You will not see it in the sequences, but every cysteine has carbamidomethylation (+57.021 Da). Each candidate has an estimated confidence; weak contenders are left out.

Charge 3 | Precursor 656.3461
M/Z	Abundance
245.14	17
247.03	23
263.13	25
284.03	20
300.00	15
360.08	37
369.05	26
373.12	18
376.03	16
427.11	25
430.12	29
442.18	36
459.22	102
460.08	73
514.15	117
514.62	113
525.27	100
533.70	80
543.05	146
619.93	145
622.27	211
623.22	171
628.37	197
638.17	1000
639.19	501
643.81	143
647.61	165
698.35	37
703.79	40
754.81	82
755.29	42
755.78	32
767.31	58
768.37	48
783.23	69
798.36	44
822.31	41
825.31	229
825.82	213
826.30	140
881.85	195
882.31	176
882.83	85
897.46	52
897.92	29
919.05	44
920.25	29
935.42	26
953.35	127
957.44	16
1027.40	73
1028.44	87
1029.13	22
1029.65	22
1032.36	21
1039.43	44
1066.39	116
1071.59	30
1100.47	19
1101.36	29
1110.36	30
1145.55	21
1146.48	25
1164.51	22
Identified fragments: [(459.22, "y(4)"), (525.27, "y(9)²⁺"), (622.27, "y(5)"), (703.79, "y(12)²⁺"), (754.81, "b(13)²⁺"), (822.31, "y(7)"), (935.42, "y(8)"), (1032.36, "b(9)"), (1145.55, "b(10)")]
Peptide: KGFLDENDILSLYGLNR (confident)
Formula: C88H139N23O28
Monoisotopic mass: 1966.0160 Da
Error: +0.2 ppm
Cleavages seen: 6 of 16
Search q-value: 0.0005
Source protein: Protein SSP120 (SSP120, P39931)
Protein positions: 69-85

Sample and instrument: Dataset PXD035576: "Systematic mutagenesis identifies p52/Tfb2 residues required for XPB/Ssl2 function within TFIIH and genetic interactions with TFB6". Organism(s): Saccharomyces cerevisiae. The sample: material: Rad3-protein A immunoprecipitate (TFIIH) from whole-cell extract; medium: CSM minus leucine; extract: IgG pull-down, TEV elution, trypsin digest. The protease used was trypsin. The instrument in this experiment was Orbitrap Eclipse. Low-resolution MS/MS; allow 0.5 m/z on fragment masses.